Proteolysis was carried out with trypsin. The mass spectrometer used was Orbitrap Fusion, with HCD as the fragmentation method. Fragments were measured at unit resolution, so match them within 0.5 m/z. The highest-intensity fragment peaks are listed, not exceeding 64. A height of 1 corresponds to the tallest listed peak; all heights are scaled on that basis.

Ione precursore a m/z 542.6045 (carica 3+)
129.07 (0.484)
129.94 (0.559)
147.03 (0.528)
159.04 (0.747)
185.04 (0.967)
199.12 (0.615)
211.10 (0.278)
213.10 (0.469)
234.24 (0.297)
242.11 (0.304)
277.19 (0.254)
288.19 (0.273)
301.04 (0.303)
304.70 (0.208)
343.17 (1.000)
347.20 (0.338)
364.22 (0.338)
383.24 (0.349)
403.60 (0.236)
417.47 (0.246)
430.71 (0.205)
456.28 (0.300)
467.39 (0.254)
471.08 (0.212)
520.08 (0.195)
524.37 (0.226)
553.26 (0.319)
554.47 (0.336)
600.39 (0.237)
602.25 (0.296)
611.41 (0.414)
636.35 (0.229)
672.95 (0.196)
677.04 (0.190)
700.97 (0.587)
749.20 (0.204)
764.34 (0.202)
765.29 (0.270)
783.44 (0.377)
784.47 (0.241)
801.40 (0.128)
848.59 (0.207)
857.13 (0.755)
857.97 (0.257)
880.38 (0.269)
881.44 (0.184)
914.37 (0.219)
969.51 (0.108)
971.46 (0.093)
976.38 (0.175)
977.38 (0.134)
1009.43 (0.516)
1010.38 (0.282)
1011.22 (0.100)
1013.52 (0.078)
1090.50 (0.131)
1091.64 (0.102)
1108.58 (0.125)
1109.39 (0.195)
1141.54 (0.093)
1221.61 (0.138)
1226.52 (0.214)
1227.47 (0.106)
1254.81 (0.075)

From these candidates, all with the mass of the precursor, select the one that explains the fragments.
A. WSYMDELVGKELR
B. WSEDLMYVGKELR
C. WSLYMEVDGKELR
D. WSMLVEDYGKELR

D, peptide WSMLVEDYGKELR. Number of matched b and y ions: 5 for A, 8 for B, 4 for C and 12 for D.

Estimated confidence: 99%
Peak labels:
ion	m/z
y2+	288.19
y3+	417.47
y5+	602.25
y6+	765.29
y6++	383.24
y7+	880.38
y8+	1009.43
y9+	1108.58
y10+	1221.61
y10++	611.41
y11++	677.04
imm(W)	159.04
y7+ M+1	881.44
y8+ M+1	1010.38